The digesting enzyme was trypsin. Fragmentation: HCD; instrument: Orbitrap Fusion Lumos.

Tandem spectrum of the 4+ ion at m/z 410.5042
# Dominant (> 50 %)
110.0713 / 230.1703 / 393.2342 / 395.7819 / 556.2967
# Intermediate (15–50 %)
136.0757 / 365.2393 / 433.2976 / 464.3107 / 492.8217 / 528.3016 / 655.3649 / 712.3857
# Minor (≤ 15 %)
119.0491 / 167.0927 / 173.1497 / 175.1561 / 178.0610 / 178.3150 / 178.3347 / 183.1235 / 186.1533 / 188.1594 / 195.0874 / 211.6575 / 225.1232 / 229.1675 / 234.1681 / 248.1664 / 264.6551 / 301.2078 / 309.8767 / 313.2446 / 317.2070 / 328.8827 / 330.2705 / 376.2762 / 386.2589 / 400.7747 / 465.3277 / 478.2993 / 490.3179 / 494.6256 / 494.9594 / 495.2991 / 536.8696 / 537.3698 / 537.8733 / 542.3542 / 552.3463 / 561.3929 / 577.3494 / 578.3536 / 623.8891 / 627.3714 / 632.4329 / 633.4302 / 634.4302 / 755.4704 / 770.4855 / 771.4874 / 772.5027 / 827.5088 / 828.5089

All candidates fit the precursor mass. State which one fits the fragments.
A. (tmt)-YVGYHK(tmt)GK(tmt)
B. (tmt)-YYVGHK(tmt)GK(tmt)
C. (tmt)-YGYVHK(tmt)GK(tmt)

Candidate B, (tmt)-YYVGHK(tmt)GK(tmt). Per candidate, the matched b and y ions number 8 for A, 13 for B and 8 for C.

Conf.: almost certain
Peak annotations: 230.1703 is whole tag | 393.2342 is b1 | 556.2967 is b2 | 395.7819 is y3^2 | 110.0713 is immonium H | 433.2976 is y2 | 492.8217 is y5^2 | 712.3857 is b4 | 136.0757 is immonium Y | 464.3107 is y4^2 | 528.3016 is a2 | 365.2393 is a1 | 655.3649 is b3 | 376.2762 is y1 | 309.8767 is y4^3 | 627.3714 is a3 | 195.0874 is internal GH | 542.3542 is y6^2 | 167.0927 is internal GH-CO | 552.3463 is internal GHK(tmt) | 623.8891 is y7^2 | 328.8827 is y5^3